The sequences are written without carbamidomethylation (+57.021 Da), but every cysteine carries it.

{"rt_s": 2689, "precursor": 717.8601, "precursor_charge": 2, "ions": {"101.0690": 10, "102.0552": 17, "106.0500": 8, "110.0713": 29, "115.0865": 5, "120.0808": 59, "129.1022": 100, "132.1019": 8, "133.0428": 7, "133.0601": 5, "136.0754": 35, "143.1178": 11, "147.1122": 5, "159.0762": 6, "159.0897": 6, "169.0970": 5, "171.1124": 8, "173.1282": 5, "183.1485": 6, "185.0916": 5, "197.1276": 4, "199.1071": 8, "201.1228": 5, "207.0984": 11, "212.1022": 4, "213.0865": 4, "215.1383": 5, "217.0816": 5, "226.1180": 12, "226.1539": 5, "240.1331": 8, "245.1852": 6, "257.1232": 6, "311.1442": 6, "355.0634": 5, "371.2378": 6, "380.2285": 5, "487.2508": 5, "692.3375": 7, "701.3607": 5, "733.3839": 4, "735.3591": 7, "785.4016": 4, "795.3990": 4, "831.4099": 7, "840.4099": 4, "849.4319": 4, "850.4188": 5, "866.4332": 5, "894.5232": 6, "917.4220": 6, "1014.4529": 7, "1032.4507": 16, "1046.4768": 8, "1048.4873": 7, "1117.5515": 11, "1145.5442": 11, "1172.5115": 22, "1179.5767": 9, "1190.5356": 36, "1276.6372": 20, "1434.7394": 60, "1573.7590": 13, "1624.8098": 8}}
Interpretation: TGPPGKYTDESGLL
Conf.: 0.99
PTMs: none | Molecular formula: C63H99N15O23 | Precursor mass error: +1.3 ppm | Cleavages seen: 6 of 13 | From protein: Chitinase-like protein 3 (Chil3, O35744) | Protein positions: 288-301 | Organism: Mus musculus | Observed mass: 1433.706 Da | Order not fixed by the main ion series: T1-G2, P4-Y7, T8-E10, S11-G12
Peak annotations: Imm-E 102.0552 | y1 132.1019 | Imm-Y 136.0754 | b2 159.0762 | y2 245.1852 | internal PPGK 380.2285 | b7 701.3607 | b10 1046.4768 | b12-H2O 1172.5115 | y11 1179.5767 | b12 1190.5356 | y12 1276.6372

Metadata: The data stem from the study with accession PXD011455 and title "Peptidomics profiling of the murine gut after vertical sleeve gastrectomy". Source species: Mus musculus. The sample: extract: 80% acetonitrile supernatant, HLB solid phase extraction, reduced and alkylated peptides. No protease digestion was performed before the peptides were measured. Instrument: Q Exactive.